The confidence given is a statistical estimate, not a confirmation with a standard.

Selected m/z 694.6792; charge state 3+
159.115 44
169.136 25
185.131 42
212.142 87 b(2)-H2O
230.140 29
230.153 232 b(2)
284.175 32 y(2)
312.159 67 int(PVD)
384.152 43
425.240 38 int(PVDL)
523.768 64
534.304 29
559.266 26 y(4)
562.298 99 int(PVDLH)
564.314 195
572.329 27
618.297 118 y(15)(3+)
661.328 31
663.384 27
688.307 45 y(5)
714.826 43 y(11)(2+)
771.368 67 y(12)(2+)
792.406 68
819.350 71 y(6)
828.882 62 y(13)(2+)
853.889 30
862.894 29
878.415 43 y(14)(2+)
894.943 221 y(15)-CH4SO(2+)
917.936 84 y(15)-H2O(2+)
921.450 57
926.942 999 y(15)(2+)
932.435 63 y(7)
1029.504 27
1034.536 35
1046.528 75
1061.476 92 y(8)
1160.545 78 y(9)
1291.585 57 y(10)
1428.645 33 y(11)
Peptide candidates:
1. TKPVDLHMVELMEM(+15.99)QHK | 99%
Precursor mass error: +2.4 ppm | Cleavages seen: 13 of 16 | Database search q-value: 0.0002 | Protein match: Chaperonin containing TCP1 subunit 6 (CCT6, Q9VXQ5) | Location: 185-201 | Protein's organism: Drosophila melanogaster

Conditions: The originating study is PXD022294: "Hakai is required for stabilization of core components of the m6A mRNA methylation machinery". This one is from Drosophila melanogaster. Experimental condition: strain: S2R+; material: cells; silac mix: Hakai knockdown (heavy) vs lacZ control knockdown (light), forward. For digestion, trypsin was used. Acquisition: HCD on Q Exactive Plus.